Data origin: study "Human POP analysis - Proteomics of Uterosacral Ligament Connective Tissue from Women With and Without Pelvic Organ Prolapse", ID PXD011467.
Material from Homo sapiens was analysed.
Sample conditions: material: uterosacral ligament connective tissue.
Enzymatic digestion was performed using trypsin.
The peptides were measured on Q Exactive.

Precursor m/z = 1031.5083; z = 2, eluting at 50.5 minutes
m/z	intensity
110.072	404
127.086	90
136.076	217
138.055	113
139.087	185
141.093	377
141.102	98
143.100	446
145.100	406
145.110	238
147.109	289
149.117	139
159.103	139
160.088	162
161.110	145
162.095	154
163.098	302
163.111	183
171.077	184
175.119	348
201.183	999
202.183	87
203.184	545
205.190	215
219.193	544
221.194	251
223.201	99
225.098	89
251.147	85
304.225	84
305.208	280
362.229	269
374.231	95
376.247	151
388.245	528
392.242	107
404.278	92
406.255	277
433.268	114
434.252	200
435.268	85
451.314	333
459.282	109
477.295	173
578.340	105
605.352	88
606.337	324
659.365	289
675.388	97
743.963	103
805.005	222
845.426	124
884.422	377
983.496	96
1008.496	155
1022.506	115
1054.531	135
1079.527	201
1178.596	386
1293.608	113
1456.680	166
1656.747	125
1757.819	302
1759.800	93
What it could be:
- (+304.21)-TAEYDVAYGESHLFR (high)
Modifications: an iTRAQ 8-plex tag on the N-terminus
Elemental formula: C86[13C]7H136N23[15N]O29
Calculated monoisotopic mass: 2061.0110 Da
Precursor error: -4.4 ppm
Matched intensity: 31%
Bond coverage: 11 of 14
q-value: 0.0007
Organism: Homo sapiens
Order not shown by the fragments: G9-E10, S11-H12, L13-F14
Assigned peaks:
110.072	404	imm. H
127.086	90	none
136.076	217	imm. Y
138.055	113	none
139.087	185	none
141.093	377	none
141.102	98	none
143.100	446	none
145.100	406	none
145.110	238	none
147.109	289	none
149.117	139	none
159.103	139	none
160.088	162	none
161.110	145	none
162.095	154	none
163.098	302	none
163.111	183	none
171.077	184	none
175.119	348	y1+
201.183	999	none
202.183	87	none
203.184	545	none
205.190	215	none
219.193	544	none
221.194	251	none
223.201	99	none
225.098	89	none
251.147	85	none
304.225	84	none
305.208	280	none
362.229	269	none
374.231	95	none
376.247	151	none
388.245	528	none
392.242	107	none
404.278	92	none
406.255	277	b1+
433.268	114	none
434.252	200	none
435.268	85	y3+
451.314	333	none
459.282	109	b2-H2O+
477.295	173	b2+
578.340	105	a3+
605.352	88	none
606.337	324	b3+
659.365	289	y5+
675.388	97	none
743.963	103	none
805.005	222	none
845.426	124	y7+
884.422	377	b5+
983.496	96	b6+
1008.496	155	y8+
1022.506	115	prec-H2O++
1054.531	135	b7+
1079.527	201	y9+
1178.596	386	y10+
1293.608	113	y11+
1456.680	166	y12+
1656.747	125	y14+
1757.819	302	none
1759.800	93	none